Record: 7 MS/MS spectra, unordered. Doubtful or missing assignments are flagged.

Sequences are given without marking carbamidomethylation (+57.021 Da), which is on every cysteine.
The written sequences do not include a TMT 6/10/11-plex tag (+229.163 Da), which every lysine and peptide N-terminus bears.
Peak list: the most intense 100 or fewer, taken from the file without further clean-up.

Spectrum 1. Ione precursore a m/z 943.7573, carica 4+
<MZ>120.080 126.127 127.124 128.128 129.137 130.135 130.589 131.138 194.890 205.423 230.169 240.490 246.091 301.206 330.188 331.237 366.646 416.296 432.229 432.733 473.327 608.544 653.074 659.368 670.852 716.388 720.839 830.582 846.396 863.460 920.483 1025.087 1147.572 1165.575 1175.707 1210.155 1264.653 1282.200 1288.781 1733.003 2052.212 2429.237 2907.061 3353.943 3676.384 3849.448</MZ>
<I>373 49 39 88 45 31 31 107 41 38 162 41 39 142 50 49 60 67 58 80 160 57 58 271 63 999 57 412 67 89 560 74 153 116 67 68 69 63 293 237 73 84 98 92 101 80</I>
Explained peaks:
y2 +PK: 473.327
y3 +K: 830.582
y6 +ETD: 1175.707
y7 +I: 1288.781
y11: 1733.003
b1 +A: 301.206
b5: 659.368
b6 +G: 716.388
b7 +F: 863.460
b8 +G: 920.483
b11 +SSA: 1165.575
b12 +V: 1264.653
b11-18: 1147.572
Imm-F: 120.080
cleaved tag: 230.169
tag reporter: 126.127
tag reporter: 127.124
tag reporter: 128.128
tag reporter: 129.137
tag reporter: 130.135
tag reporter: 131.138
Top candidate: APGFGGFGSSAVSGGSTAAMITETIIETDKPK 0.90
PTMs: only the fixed ones; Matched intensity: 74%; Protein match: Coatomer subunit delta (ARCN1, P48444); Location: 180-211; Order not shown by the fragments: P2-G5, S9-A11, S13-I21, T22-I25, E27-D29, P31-K32

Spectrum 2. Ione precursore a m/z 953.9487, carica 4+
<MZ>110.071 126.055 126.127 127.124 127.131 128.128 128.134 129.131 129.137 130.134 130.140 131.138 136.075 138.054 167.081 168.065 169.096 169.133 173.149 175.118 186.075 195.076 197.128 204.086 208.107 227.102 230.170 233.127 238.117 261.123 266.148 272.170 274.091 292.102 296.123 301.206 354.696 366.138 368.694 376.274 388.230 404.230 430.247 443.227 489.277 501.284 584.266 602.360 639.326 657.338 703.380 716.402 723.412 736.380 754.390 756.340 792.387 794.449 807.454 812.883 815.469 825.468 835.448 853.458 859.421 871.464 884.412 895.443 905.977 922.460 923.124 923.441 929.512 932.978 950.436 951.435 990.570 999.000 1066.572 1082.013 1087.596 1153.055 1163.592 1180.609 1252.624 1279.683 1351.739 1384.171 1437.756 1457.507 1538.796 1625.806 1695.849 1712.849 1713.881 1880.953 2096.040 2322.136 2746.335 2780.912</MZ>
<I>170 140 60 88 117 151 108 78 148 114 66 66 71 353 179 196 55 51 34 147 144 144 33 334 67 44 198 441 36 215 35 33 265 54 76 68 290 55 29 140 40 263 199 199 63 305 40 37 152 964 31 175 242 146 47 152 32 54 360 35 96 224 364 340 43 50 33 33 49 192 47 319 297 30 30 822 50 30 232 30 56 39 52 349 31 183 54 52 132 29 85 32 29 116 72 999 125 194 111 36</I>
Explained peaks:
y1 +R: 175.118
y3 +NV: 388.230
y4 +T: 489.277
y5 +L: 602.360
y6 +N: 716.402
y7 +V: 815.469
y8 +N: 929.512
y9 +H: 1066.572
y10 +N: 1180.609
y11 +V: 1279.683
y13 +SA: 1437.756
y14 +T: 1538.796
y16 +SS: 1712.849
y18 +PA: 1880.953
y20 +TN: 2096.040
y22 +PE: 2322.136
b1 +A: 301.206
b2 +E: 430.247
b3 +A: 501.284
b7: 951.435
y10-17: 1163.592
y16-17: 1695.849
y22-17^2: 1153.055
y24-98^2: 1252.624
b5-98: 657.338
b6-98: 754.390
b7-98: 853.458
a7: 923.441
int(PA): 169.096
int(PV-28): 169.133
int(PV): 197.128
int(PE): 227.102
int(PY-28): 233.127
int(PY): 261.123
int(NLTN): 443.227
Imm-H: 110.071
Imm-Y: 136.075
cleaved tag: 230.170
tag reporter: 126.127
tag reporter: 127.124
tag reporter: 127.131
tag reporter: 128.128
tag reporter: 128.134
tag reporter: 129.131
tag reporter: 129.137
tag reporter: 130.134
tag reporter: 130.140
tag reporter: 131.138
Top candidate: AEASS[Phospho]PVPYLS[Phospho]PETNPASSTSAVNHNVNLTNVR 0.95
PTMs: phosphorylation on S5 and phosphorylation on S11; Matched intensity: 61%; Protein match: Tight junction protein 1 (TJP1, Q07157); Location: 923-955; Order not shown by the fragments: S4-V7, P8-S11, P12-E13, T14-N15, P16-A17, S21-A22, N31-V32

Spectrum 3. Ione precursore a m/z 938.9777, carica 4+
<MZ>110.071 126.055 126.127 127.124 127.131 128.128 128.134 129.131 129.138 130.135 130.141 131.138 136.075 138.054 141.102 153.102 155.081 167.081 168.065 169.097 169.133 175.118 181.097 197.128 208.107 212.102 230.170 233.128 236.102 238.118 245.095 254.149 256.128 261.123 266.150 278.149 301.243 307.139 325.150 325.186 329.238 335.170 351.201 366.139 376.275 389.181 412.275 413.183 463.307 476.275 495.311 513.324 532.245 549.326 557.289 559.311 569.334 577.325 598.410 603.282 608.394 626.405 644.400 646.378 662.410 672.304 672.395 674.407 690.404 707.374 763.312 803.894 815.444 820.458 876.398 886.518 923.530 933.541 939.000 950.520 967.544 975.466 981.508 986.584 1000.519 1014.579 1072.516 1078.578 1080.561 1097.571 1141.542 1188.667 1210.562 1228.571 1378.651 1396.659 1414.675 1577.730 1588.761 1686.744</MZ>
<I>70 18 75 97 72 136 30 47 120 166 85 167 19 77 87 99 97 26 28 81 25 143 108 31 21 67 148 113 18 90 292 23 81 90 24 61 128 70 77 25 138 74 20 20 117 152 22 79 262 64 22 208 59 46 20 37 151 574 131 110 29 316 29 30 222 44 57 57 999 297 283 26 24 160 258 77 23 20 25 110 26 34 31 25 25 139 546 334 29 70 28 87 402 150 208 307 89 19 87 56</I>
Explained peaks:
y1 +K: 376.275
y2 +S: 463.307
y4 +ED: 707.374
y5 +I: 820.458
y6 +L: 933.541
y9 +PGT: 1188.667
b5: 815.444
b12: 1686.744
b3-18: 569.334
b8-98: 1097.571
b12-98: 1588.761
Imm-H: 110.071
cleaved tag: 230.170
tag reporter: 126.127
tag reporter: 127.124
tag reporter: 127.131
tag reporter: 128.128
tag reporter: 128.134
tag reporter: 129.131
tag reporter: 129.138
tag reporter: 130.135
tag reporter: 130.141
tag reporter: 131.138
Top candidate: RNSPMAQT[Phospho]PPCHLPNIPGVTSPGTLIEDSK 0.50 / RNSPMAQTPPCHLPNIPGVTS[Phospho]PGTLIEDSK 0.20 / RNS[Phospho]PMAQTPPCHLPNIPGVTSPGTLIEDSK 0.10 / RNSPMAQTPPCHLPNIPGVT[Phospho]SPGTLIEDSK 0.05
The peaks do not settle the modification site.
Protein match: Eukaryotic translation initiation factor 4E-binding protein 2 (EIF4EBP2, Q13542); Location: 63-92

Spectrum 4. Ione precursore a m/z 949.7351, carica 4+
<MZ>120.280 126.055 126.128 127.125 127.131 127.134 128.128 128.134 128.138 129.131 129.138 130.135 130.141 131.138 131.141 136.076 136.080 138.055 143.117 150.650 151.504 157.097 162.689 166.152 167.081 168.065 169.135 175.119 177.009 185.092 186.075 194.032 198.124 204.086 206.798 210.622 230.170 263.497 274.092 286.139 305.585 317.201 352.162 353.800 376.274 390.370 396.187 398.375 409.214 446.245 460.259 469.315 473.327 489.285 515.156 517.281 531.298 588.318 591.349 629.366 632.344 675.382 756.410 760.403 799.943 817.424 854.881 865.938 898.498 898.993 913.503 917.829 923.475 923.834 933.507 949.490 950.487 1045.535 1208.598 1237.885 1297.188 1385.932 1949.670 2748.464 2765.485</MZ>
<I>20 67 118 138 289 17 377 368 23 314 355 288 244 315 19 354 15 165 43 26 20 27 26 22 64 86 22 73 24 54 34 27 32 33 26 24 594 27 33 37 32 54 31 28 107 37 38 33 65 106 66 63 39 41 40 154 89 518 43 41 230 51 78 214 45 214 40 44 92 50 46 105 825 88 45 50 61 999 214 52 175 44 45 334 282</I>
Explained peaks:
y1 +K: 376.274
y4^2 +KGF: 469.315
y6^2 +ED: 591.349
y12^2: 898.498
b2 +TE: 460.259
b3 +A: 531.298
b4 +T: 632.344
b5 +Q: 760.403
b6 +G: 817.424
b8 +LD: 1045.535
b9 +Y: 1208.598
int(GLD): 286.139
Imm-Y: 136.076
cleaved tag: 230.170
tag reporter: 126.128
tag reporter: 127.125
tag reporter: 127.131
tag reporter: 127.134
tag reporter: 128.128
tag reporter: 128.134
tag reporter: 128.138
tag reporter: 129.131
tag reporter: 129.138
tag reporter: 130.135
tag reporter: 130.141
tag reporter: 131.138
tag reporter: 131.141
y12^2+i: 898.993
Top candidate: TEATQGLDYVPSAGTIS[Phospho]PTSSLEEDKGFK 0.60 / TEATQGLDYVPS[Phospho]AGTISPTSSLEEDKGFK 0.15 / TEATQGLDYVPSAGT[Phospho]ISPTSSLEEDKGFK 0.10
The peaks do not settle the modification site.
Protein match: Microtubule-associated protein 1A (MAP1A, P78559); Location: 880-908

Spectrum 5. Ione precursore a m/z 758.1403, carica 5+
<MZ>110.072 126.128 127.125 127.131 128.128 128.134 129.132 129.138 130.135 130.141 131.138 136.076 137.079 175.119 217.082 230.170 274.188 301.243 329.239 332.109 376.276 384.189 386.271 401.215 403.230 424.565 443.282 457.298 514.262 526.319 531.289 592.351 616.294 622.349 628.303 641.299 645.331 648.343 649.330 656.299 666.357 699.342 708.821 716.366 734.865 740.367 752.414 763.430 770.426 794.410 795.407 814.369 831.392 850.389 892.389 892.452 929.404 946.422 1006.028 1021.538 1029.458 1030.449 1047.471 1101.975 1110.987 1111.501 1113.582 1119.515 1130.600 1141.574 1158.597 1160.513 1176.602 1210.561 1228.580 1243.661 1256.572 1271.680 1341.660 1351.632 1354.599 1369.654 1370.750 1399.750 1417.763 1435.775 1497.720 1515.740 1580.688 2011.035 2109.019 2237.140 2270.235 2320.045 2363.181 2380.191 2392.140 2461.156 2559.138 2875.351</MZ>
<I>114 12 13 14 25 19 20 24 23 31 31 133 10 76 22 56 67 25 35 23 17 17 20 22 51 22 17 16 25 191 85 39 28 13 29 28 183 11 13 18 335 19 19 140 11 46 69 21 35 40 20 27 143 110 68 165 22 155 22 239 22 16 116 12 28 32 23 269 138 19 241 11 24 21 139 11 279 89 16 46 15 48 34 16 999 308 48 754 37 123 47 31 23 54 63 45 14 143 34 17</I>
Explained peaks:
y1 +R: 175.119
y2 +V: 274.188
y3 +E: 403.230
y4 +Q: 531.289
y5 +N: 645.331
y6 +A: 716.366
y7 +D: 831.392
y8 +D: 946.422
y9 +T: 1047.471
y12 +GSY: 1354.599
y14 +PE: 1580.688
b1 +R: 386.271
b5: 892.389
b7 +IN: 1119.515
b8 +H: 1256.572
b9 +L: 1369.654
b10^2 +V: 734.865
y4-17: 514.262
y5-17: 628.303
y6-17: 699.342
y7-17: 814.369
y8-17: 929.404
y9-18: 1029.458
y9-17: 1030.449
y20-98^2: 1110.987
y21-98: 2320.045
b3-98: 592.351
b5-98: 794.410
b7-98: 1021.538
b8-98: 1158.597
b9-98: 1271.680
b10-98: 1370.750
b16-98: 2109.019
b19-98: 2392.140
b20-18: 2559.138
a8: 1228.580
a9: 1341.660
int(TD): 217.082
int(TDD): 332.109
Imm-H: 110.072
Imm-Y: 136.076
cleaved tag: 230.170
tag reporter: 126.128
tag reporter: 127.125
tag reporter: 127.131
tag reporter: 128.128
tag reporter: 128.134
tag reporter: 129.132
tag reporter: 129.138
tag reporter: 130.135
tag reporter: 130.141
tag reporter: 131.138
Imm-Y+i: 137.079
b5-98+i: 795.407
Top candidate: RHS[Phospho]SDINHLVTQGRES[Phospho]PEGSYTDDANQEVR 0.50 / RHSS[Phospho]DINHLVTQGRES[Phospho]PEGSYTDDANQEVR 0.25 / RHS[Phospho]SDINHLVT[Phospho]QGRESPEGSYTDDANQEVR 0.15 / RHSS[Phospho]DINHLVT[Phospho]QGRESPEGSYTDDANQEVR 0.10
The peaks do not settle the modification site.
Protein match: Formin-binding protein 1-like (FNBP1L, Q5T0N5); Location: 486-515

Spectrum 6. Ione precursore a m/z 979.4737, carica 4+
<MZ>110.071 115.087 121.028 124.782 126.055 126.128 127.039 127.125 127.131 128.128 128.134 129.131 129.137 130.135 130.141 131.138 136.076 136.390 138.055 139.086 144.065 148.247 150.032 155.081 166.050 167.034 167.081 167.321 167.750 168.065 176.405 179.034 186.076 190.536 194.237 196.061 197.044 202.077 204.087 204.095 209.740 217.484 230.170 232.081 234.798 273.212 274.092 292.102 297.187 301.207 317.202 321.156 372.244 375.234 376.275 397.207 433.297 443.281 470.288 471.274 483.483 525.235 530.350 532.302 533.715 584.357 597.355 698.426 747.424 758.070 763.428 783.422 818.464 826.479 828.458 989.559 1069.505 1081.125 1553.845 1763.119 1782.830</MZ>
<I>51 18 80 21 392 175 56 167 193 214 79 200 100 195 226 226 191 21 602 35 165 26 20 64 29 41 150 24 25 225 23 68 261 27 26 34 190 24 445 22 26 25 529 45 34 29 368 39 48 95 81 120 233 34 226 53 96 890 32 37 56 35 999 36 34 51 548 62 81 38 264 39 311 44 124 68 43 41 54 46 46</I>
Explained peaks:
y1 +K: 376.275
y2 +G: 433.297
y3 +P: 530.350
b1 +S: 317.202
b3 +PG: 471.274
b4 +L: 584.357
b5 +Y: 747.424
b6 +A: 818.464
y6-17: 828.458
a3: 443.281
Imm-H: 110.071
Imm-Y: 136.076
cleaved tag: 230.170
tag reporter: 126.128
tag reporter: 127.125
tag reporter: 127.131
tag reporter: 128.128
tag reporter: 128.134
tag reporter: 129.131
tag reporter: 129.137
tag reporter: 130.135
tag reporter: 130.141
tag reporter: 131.138
Top candidate: SPGLYAIGYEECIERPLS[Phospho]PHM[Oxidation]EQSSLDPGK 0.45 / SPGLYAIGYEECIERPLSPHM[Oxidation]EQSS[Phospho]LDPGK 0.20 / SPGLYAIGYEECIERPLSPHM[Oxidation]EQS[Phospho]SLDPGK 0.15 / SPGLYAIGY[Phospho]EECIERPLSPHM[Oxidation]EQSSLDPGK 0.10
The peaks do not settle the modification site.
Protein match: Myb/SANT-like DNA-binding domain-containing protein 2 (MSANTD2, Q6P1R3); Location: 419-448

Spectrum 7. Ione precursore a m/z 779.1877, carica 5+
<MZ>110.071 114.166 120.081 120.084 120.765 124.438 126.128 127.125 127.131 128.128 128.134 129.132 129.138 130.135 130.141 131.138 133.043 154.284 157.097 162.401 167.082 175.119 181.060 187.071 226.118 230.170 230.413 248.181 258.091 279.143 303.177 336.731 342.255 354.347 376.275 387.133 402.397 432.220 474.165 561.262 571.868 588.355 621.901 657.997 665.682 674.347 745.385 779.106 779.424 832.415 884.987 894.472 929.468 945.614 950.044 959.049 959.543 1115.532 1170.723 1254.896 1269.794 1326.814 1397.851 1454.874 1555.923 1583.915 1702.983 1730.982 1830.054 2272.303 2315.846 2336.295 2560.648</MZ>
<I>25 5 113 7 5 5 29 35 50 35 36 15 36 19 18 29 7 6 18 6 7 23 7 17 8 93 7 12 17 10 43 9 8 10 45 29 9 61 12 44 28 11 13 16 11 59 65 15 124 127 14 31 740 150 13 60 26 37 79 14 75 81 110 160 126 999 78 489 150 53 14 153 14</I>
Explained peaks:
y1 +R: 175.119
y2 +Q: 303.177
y3 +E: 432.220
y4 +E: 561.262
y5 +L: 674.347
y6 +A: 745.385
y7 +S: 832.415
y8 +P: 929.468
y10 +GE: 1115.532
b4: 588.355
b5 +K: 945.614
b8 +PGA: 1170.723
b9 +V: 1269.794
b10 +G: 1326.814
b11 +A: 1397.851
b12 +G: 1454.874
b13 +E: 1583.915
b14 +F: 1730.982
b15 +V: 1830.054
b16^2 +S: 959.049
b16-18^2: 950.044
a13: 1555.923
a14: 1702.983
int(VG): 157.097
int(GE): 187.071
int(PGA): 226.118
int(PC): 258.091
int(PCE): 387.133
int(SPCE): 474.165
Imm-F: 120.081
Imm-C(cam): 133.043
cleaved tag: 230.170
tag reporter: 126.128
tag reporter: 127.125
tag reporter: 127.131
tag reporter: 128.128
tag reporter: 128.134
tag reporter: 129.132
tag reporter: 129.138
tag reporter: 130.135
tag reporter: 130.141
tag reporter: 131.138
b16^2+i: 959.543
Top candidate: SATVKPGAVGAGEFVSPCESGDNTGEPSALEEQR 0.99
PTMs: only the fixed ones; Matched intensity: 87%; Protein match: TP53-binding protein 1 (TP53BP1, Q12888); Location: 1686-1719; Order not shown by the fragments: S1-V4, P6-A8, P17-T24, G25-E26

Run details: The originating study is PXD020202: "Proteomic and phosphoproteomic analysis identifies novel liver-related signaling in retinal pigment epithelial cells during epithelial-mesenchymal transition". Organism(s): Homo sapiens. Digest: trypsin. The mass spectrometer used for acquisition was Q Exactive. Multiply charged fragments may be listed at their singly charged m/z, since the data were charge-deconvoluted.